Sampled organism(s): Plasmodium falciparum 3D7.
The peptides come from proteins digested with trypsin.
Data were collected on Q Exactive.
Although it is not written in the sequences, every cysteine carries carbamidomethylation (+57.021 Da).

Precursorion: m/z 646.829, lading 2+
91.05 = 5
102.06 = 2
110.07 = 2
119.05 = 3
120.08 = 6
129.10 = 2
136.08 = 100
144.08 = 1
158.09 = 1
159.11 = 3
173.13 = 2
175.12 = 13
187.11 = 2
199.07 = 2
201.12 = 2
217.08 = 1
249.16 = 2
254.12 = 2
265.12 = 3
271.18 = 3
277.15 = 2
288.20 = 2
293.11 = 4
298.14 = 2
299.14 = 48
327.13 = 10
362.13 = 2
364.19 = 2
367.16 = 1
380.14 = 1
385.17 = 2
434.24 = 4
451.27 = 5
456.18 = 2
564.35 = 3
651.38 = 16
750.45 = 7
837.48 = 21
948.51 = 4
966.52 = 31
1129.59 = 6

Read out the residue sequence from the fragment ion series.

The precursor m/z of 646.829 at charge 2+ translates to a neutral mass of 1291.643 Da.

y ions: C-terminus first, starting mass water plus a proton (19.018):
y1 175.12: +156.10 = R
y2 288.20: +113.08 = L/I
y3 451.27: +163.07 = Y
y4 564.35: +113.08 = L/I
y5 651.38: +87.03 = S
y6 750.45: +99.07 = V
y7 837.48: +87.03 = S
y8 966.52: +129.04 = E
y9 1129.59: +163.07 = Y
From the final y ion to the full peptide (MH+): 163.06 = Y

In the b series, reading runs from the N-terminus and begins at a proton (1.007):
b2 327.13: +326.12 = possibly Y + Y
b3 456.18: +129.05 = E

The spectrum matches YYESVSIYIR, whose calculated mass is 1291.645 Da. The masses do not tell L from I, so that choice is not read from the ladders.

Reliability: 0.99
Assignments:
E immonium	102.06
Y immonium	136.08
y1-NH3	158.09
internal SV-CO	159.11
internal SI-CO	173.13
y1	175.12
internal SV	187.11
internal ES-H2O	199.07
internal SI	201.12
internal ES	217.08
internal IY-CO	249.16
internal YE-CO	265.12
y2-NH3	271.18
internal IY	277.15
y2	288.20
internal YE	293.11
a2	299.14
b2	327.13
internal YES-H2O	362.13
internal SIY	364.19
internal YES	380.14
y3-NH3	434.24
y3	451.27
b3	456.18
y4	564.35
y5	651.38
y6	750.45
y7	837.48
y8-H2O	948.51
y8	966.52
y9	1129.59